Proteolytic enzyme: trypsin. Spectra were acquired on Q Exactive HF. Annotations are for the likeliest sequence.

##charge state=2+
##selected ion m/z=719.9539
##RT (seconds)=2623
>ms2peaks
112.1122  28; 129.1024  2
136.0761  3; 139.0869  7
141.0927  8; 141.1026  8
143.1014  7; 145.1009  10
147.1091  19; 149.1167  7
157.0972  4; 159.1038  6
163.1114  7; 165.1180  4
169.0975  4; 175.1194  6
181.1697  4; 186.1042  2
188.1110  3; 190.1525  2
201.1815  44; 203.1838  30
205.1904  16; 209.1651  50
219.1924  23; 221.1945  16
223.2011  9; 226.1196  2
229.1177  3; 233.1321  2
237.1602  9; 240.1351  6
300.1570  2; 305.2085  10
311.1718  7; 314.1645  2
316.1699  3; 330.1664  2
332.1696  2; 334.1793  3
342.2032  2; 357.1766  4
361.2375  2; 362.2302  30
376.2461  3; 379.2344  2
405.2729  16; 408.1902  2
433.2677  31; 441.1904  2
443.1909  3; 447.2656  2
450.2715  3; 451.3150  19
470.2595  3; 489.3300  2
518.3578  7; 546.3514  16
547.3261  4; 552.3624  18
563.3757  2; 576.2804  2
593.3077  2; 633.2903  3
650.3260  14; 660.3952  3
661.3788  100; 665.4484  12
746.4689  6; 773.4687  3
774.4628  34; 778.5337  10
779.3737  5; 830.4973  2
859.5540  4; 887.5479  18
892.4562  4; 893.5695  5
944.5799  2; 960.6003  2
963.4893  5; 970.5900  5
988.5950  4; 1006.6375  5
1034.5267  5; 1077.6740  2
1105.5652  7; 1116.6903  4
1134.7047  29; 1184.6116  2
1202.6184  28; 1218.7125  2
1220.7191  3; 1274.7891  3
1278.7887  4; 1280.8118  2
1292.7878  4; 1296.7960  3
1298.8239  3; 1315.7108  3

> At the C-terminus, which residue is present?
Lysine, symbol K.

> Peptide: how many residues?
8 residues.

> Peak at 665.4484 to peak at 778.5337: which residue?
Gap of 113.0853 observed, consistent with residue mass 113.0841 for leucine or isoleucine (L/I).

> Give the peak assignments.
y1	451.32
y2	552.36
y3	665.45
y4	778.53
y6	1006.64
y7	1077.67
b1	362.23
b2	433.27
b3	546.35
b4	661.38
b5	774.46
b6	887.55
b7	988.60
b7-H2O	970.59
a2	405.27
a3	518.36
a5	746.47
a6	859.55
a7	960.60
internal-LDI	342.20
tag ion	305.21

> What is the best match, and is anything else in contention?
[iTRAQ8plex]-GALDILTK[iTRAQ8plex] [confident, 99%]

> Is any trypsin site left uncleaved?
No site was missed.

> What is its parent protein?
L-xylulose reductase (A0A8C2RWF2), residues 275 to 282; it is shared, with other genes numbering 1.

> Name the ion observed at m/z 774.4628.
m/z 774.4628 represents b5, namely the first 5 residues (GALDI), charge 1+.